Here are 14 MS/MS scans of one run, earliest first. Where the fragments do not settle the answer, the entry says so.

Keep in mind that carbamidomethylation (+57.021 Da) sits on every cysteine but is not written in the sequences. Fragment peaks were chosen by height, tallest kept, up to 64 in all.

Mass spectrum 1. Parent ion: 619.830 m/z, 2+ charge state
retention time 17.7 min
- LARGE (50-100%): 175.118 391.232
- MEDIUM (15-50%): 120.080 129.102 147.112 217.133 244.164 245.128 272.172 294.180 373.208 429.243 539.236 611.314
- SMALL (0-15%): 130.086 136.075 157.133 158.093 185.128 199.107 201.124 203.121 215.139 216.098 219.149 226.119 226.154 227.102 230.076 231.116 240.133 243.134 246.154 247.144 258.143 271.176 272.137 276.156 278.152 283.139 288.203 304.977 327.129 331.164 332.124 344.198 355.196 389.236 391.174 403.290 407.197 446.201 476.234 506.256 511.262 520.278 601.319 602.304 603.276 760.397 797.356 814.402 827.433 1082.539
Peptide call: RDEVSVQHIR 0.75 or TVRYAQMLEK 0.10
More than one peptide fits the precursor and some of the fragments.
Precursor neutral mass: 1237.645 Da
Peak identities (first sequence):
- y(1)-NH3, 158.093
- y(1), 175.118
- y(2)-NH3, 271.176
- b(2), 272.137
- y(2), 288.203
- b(8)(2+), 476.234
- precursor-NH3(2+), 611.314
- b(7), 814.402

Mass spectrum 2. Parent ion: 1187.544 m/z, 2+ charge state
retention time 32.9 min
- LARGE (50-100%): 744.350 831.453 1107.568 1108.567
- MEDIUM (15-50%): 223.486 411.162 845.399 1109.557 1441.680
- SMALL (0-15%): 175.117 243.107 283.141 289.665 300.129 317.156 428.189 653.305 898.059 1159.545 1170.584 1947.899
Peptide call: QGGGQPSSFSPGQSQVTPQDQEK 0.90
Elemental formula: C98H152N30O39 | Matched intensity: 46% | Precursor neutral mass: 2373.073 Da
Peak identities:
- b(3), 243.107
- int(GQP), 283.141
- b(4), 300.129
- b(5)-NH3, 411.162
- b(5), 428.189
- y(6), 744.350
- y(7), 845.399
- y(10), 1159.545
- y(13), 1441.680

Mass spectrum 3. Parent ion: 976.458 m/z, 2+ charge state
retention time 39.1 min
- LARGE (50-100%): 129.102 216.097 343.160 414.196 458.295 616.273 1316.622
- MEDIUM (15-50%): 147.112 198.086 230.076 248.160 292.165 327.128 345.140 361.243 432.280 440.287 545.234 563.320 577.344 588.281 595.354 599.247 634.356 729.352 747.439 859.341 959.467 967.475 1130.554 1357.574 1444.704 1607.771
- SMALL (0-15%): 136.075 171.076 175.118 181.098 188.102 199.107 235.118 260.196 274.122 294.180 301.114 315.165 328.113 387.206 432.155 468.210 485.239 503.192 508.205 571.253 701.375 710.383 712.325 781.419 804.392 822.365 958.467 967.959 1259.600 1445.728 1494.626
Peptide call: NTEYKGEYWADHPTIK 0.99
Elemental formula: C89H126N22O28 | Matched intensity: 54% | Precursor neutral mass: 1950.901 Da
Peak identities:
- y(1)-H2O, 129.102
- immonium Y, 136.075
- y(1), 147.112
- int(PT-H2O), 181.098
- a(2), 188.102
- b(2)-H2O, 198.086
- int(PT), 199.107
- b(2), 216.097
- int(HP), 235.118
- y(2), 260.196
- int(YK), 292.165
- int(KGE), 315.165
- b(3)-H2O, 327.128
- b(3)-NH3, 328.113
- b(3), 345.140
- y(3), 361.243
- y(4)-H2O, 440.287
- y(4), 458.295
- b(4), 508.205
- y(5)-H2O, 577.344
- y(5), 595.354
- y(6), 710.383
- y(7), 781.419
- y(13)(2+), 804.392
- b(7), 822.365
- precursor-NH3(2+), 967.959
- y(9), 1130.554
- y(10), 1259.600
- y(11), 1316.622
- b(11), 1357.574
- y(12), 1444.704
- b(12), 1494.626
- y(13), 1607.771

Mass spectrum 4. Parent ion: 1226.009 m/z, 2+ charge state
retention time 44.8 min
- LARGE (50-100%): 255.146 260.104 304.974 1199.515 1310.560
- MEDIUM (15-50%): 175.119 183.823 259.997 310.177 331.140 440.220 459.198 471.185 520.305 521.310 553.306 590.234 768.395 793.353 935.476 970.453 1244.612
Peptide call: MQAQMQM[Oxidation]QMQGGDSDSGALGQHV 0.50 or MQAQMQMQM[Oxidation]QGGDSDSGALGQHV 0.40
The doubt is over which residue is modified.
Precursor neutral mass: 2450.003 Da
Peak identities (first sequence):
- y(2), 255.146
- b(2), 260.104
- b(3), 331.140
- y(4), 440.220
- b(4), 459.198
- y(5), 553.306
- b(5), 590.234
- y(8), 768.395
- y(10), 970.453
- y(13), 1199.515
- y(14)-NH3, 1310.560

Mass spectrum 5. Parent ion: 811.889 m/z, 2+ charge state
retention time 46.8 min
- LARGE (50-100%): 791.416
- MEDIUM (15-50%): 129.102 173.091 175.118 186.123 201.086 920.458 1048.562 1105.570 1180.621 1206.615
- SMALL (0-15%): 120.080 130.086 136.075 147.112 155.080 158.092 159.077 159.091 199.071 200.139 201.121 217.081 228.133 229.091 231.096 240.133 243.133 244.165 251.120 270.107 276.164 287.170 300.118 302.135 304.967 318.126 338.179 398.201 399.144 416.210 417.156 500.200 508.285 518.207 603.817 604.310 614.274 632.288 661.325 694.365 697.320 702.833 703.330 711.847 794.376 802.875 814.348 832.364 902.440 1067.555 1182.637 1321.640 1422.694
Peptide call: AETDTGKEPWGLYR 0.99
Elemental formula: C72H107N19O24 | Matched intensity: 75% | Precursor neutral mass: 1621.763 Da
Peak identities:
- immonium Y, 136.075
- y(1)-NH3, 158.092
- int(TG), 159.077
- immonium W, 159.091
- a(2), 173.091
- y(1), 175.118
- int(GK), 186.123
- int(TD-H2O), 199.071
- b(2), 201.086
- int(TD), 217.081
- int(ET), 231.096
- int(TGK), 287.170
- int(TDT-H2O), 300.118
- b(3), 302.135
- int(TDT), 318.126
- y(2), 338.179
- b(4)-H2O, 399.144
- int(TGKE), 416.210
- b(4), 417.156
- b(5)-H2O, 500.200
- y(4), 508.285
- b(5), 518.207
- y(10)(2+), 603.817
- y(11)(2+), 661.325
- y(5), 694.365
- y(12)-H2O(2+), 702.833
- b(7), 703.330
- y(12)(2+), 711.847
- y(6), 791.416
- precursor-H2O(2+), 802.875
- b(8)-H2O, 814.348
- b(8), 832.364
- y(7)-H2O, 902.440
- y(7), 920.458
- y(8), 1048.562
- y(9), 1105.570
- y(10), 1206.615
- y(11), 1321.640
- y(12), 1422.694

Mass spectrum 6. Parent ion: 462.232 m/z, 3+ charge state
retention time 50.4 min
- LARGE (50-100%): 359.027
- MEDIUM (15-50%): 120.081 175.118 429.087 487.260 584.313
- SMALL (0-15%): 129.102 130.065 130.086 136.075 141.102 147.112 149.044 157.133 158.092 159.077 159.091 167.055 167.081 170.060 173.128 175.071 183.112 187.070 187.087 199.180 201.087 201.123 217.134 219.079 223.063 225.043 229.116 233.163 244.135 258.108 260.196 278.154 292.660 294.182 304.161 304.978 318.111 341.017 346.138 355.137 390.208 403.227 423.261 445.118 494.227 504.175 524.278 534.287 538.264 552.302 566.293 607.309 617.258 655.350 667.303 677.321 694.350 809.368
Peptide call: LDMGEALAPPSQR 0.99
Elemental formula: C58H97N17O20S | Matched intensity: 25% | Precursor neutral mass: 1383.674 Da
Peak identities:
- y(1)-NH3, 158.092
- y(1), 175.118
- a(2), 201.123
- b(2), 229.116
- y(4)(2+), 244.135
- int(GEA), 258.108
- y(5)(2+), 292.660
- int(MGE), 318.111
- y(3), 390.208
- y(4), 487.260
- y(5), 584.313
- b(6), 617.258
- y(6), 655.350

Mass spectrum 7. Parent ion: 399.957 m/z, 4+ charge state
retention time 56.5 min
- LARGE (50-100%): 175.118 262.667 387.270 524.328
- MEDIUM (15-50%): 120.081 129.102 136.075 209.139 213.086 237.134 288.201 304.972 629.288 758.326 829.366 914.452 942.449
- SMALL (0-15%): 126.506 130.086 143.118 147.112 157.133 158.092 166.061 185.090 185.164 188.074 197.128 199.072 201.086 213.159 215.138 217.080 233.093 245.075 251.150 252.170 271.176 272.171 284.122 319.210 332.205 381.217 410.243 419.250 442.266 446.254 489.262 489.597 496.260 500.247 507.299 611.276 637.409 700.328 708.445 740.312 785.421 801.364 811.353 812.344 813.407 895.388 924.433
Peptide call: MEDRLDEAIHVLR 0.99
Elemental formula: C67H113N21O22S | Matched intensity: 57% | Precursor neutral mass: 1595.799 Da
Peak identities:
- y(1)-NH3, 158.092
- y(1), 175.118
- int(VL-CO), 185.164
- int(EA), 201.086
- int(HV-CO), 209.139
- int(VL), 213.159
- int(ED-CO), 217.080
- a(2), 233.093
- int(HV), 237.134
- int(ED), 245.075
- int(IH), 251.150
- y(4)(2+), 262.667
- y(2)-NH3, 271.176
- y(2), 288.201
- y(5)(2+), 319.210
- y(3), 387.270
- y(7)-H2O(2+), 410.243
- y(7)(2+), 419.250
- y(12)(3+), 489.262
- y(12)(3+) isotope, 489.597
- int(DRLD), 500.247
- y(4)-NH3, 507.299
- y(4), 524.328
- y(5), 637.409
- y(6), 708.445

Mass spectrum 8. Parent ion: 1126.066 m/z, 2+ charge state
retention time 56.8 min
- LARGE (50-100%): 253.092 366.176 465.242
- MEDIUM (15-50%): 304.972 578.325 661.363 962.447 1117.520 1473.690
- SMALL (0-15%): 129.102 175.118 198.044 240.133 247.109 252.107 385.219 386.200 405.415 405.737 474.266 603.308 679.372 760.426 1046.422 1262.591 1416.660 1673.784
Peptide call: DHIVLTVGPDKNPFDEAQQK 0.99
Elemental formula: C99H155N27O33 | Matched intensity: 76% | Precursor neutral mass: 2250.117 Da
Peak identities:
- y(1)-H2O, 129.102
- b(2), 253.092
- b(3), 366.176
- y(3)-H2O, 385.219
- y(3)-NH3, 386.200
- b(4), 465.242
- y(4), 474.266
- b(5), 578.325
- y(5), 603.308
- b(6)-H2O, 661.363
- b(6), 679.372
- b(7)-H2O, 760.426
- y(8), 962.447
- y(12), 1416.660
- y(13), 1473.690
- y(15), 1673.784

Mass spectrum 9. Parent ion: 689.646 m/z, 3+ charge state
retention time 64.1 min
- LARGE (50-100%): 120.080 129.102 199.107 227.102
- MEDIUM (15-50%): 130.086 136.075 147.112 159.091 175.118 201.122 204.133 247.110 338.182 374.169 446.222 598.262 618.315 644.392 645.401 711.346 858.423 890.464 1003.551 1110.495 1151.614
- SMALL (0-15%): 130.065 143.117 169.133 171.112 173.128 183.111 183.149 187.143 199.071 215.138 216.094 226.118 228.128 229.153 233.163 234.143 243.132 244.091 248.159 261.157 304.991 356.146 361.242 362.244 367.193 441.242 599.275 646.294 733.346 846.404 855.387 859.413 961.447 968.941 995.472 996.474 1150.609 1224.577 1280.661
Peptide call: MPEEDNKIDHFIMEYR 0.99
Elemental formula: C90H135N23O29S2 | Matched intensity: 29% | Precursor neutral mass: 2065.916 Da
Peak identities:
- immonium F, 120.080
- immonium Y, 136.075
- y(1), 175.118
- y(2), 338.182
- int(PEE), 356.146
- y(4), 598.262
- y(5), 711.346
- y(13)(2+), 855.387
- y(6), 858.423
- y(7), 995.472
- y(7) isotope, 996.474
- y(8), 1110.495

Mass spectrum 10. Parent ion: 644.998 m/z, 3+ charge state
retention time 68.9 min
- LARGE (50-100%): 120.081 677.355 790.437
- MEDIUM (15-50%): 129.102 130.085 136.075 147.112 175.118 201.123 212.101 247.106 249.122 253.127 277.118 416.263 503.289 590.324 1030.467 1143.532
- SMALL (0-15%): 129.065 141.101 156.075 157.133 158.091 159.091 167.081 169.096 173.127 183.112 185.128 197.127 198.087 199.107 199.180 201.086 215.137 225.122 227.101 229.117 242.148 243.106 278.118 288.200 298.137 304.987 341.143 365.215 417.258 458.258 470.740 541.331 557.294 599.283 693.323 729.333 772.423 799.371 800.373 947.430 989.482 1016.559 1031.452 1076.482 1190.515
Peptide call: GSAEEEKIDAILSSSQIR 0.90
Elemental formula: C80H137N23O32 | Matched intensity: 35% | Precursor neutral mass: 1931.972 Da
Peak identities:
- y(1)-NH3, 158.091
- y(1), 175.118
- b(3)-H2O, 198.087
- y(2), 288.200
- y(3), 416.263
- y(4), 503.289
- y(5), 590.324
- y(6), 677.355
- y(7)-H2O, 772.423
- y(7), 790.437
- b(10), 1030.467
- b(11), 1143.532

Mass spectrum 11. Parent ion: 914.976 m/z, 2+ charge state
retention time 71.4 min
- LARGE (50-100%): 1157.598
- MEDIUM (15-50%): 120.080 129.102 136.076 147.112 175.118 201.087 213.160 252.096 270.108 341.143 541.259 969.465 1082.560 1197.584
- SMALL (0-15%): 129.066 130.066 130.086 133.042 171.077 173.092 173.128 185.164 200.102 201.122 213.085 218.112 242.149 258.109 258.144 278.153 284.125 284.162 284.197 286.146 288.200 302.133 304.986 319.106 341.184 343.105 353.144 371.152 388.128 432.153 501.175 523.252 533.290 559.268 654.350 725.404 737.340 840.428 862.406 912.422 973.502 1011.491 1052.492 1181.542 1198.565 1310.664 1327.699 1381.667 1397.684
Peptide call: AETSLGIPSPTEISAEVK 0.90
Elemental formula: C79H133N19O30 | Matched intensity: 36% | Precursor neutral mass: 1827.937 Da
Peak identities:
- y(1)-H2O, 129.102
- y(1)-NH3, 130.086
- y(1), 147.112
- a(2), 173.092
- b(2), 201.087
- int(SLG), 258.144
- b(3)-H2O, 284.125
- int(LGI), 284.197
- b(3), 302.133
- b(4)-H2O, 371.152
- y(5), 533.290
- b(6)-H2O, 541.259
- b(6), 559.268
- b(7)-H2O, 654.350
- y(9), 973.502
- y(11), 1157.598
- y(13)-NH3, 1310.664
- y(13), 1327.699

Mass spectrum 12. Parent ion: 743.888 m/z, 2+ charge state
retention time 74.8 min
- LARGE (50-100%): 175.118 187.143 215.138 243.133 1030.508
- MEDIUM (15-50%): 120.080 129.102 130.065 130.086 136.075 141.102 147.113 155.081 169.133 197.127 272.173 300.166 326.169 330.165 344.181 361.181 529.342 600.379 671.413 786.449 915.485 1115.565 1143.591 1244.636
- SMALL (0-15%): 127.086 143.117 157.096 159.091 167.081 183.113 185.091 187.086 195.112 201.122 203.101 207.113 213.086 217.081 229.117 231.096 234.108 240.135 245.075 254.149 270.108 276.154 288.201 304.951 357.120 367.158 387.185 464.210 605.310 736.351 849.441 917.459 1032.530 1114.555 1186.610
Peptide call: LETLDEDAAQLLR 0.99
Elemental formula: C63H107N17O24 | Matched intensity: 54% | Precursor neutral mass: 1485.761 Da
Peak identities:
- y(1), 175.118
- int(LD-CO), 201.122
- int(ET-CO), 203.101
- int(ET-H2O), 213.086
- a(2), 215.138
- int(DE-CO), 217.081
- int(LD), 229.117
- int(ET), 231.096
- b(2), 243.133
- int(DE), 245.075
- y(2), 288.201
- b(3)-H2O, 326.169
- int(TLD), 330.165
- b(3), 344.181
- y(4), 529.342
- y(5), 600.379
- y(6), 671.413
- y(7), 786.449
- y(8), 915.485
- y(9), 1030.508
- y(10), 1143.591
- y(11), 1244.636

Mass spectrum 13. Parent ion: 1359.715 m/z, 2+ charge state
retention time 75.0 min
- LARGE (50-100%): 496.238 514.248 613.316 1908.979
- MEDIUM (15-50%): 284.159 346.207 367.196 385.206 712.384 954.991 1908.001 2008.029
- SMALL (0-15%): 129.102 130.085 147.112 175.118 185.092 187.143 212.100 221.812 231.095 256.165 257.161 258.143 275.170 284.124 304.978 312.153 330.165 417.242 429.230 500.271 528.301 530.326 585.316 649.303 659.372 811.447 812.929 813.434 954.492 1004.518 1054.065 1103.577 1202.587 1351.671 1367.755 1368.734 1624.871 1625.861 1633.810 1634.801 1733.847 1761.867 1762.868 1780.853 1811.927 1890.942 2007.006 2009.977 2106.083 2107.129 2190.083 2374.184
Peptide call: [Acetyl]-AAVTEVVVPADGAEARPLAAEELAAQK 0.99
Elemental formula: C118H196N32O41 | Matched intensity: 67% | Precursor neutral mass: 2717.415 Da
Peak identities:
- y(1)-H2O, 129.102
- y(1)-NH3, 130.085
- y(1), 147.112
- b(2), 185.092
- int(TE), 231.095
- a(3), 256.165
- y(2)-H2O, 257.161
- y(2)-NH3, 258.143
- y(2), 275.170
- int(PAD), 284.124
- b(3), 284.159
- int(VTE-H2O), 312.153
- int(VTE), 330.165
- y(3), 346.207
- b(4)-H2O, 367.196
- b(4), 385.206
- y(4), 417.242
- int(VTEV), 429.230
- b(5)-H2O, 496.238
- b(5), 514.248
- y(5), 530.326
- b(6), 613.316
- y(6), 659.372
- b(7), 712.384
- b(8), 811.447
- y(16)(2+), 812.929
- y(16)(2+) isotope, 813.434
- y(19)(2+), 954.492
- b(14), 1351.671
- y(13), 1367.755
- y(16), 1624.871
- y(16) isotope, 1625.861
- y(19)-NH3, 1890.942
- y(21), 2106.083

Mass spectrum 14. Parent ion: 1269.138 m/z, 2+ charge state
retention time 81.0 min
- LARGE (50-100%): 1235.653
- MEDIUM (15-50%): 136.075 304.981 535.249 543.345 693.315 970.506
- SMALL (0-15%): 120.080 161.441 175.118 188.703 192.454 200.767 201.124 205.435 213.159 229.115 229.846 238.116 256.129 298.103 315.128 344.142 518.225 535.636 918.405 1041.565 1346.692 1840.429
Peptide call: AQDLDFEQLLEPPAPSQDPVSLK 0.60
Precursor neutral mass: 2536.261 Da
Peak identities:
- immonium F, 120.080
- int(SL), 201.124
- int(DL), 229.115
- int(APS-H2O), 238.116
- int(APS), 256.129
- b(3)-NH3, 298.103
- b(3), 315.128
- int(DLD), 344.142
- y(5), 543.345
- y(9), 970.506
- y(10), 1041.565
- y(12), 1235.653
- y(13)-H2O, 1346.692

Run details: The sample analysed here came from Mus musculus. Sample conditions: material: male germ cells; fraction: fraction 1. Proteins were digested with trypsin. These are HCD spectra acquired on Q Exactive HF.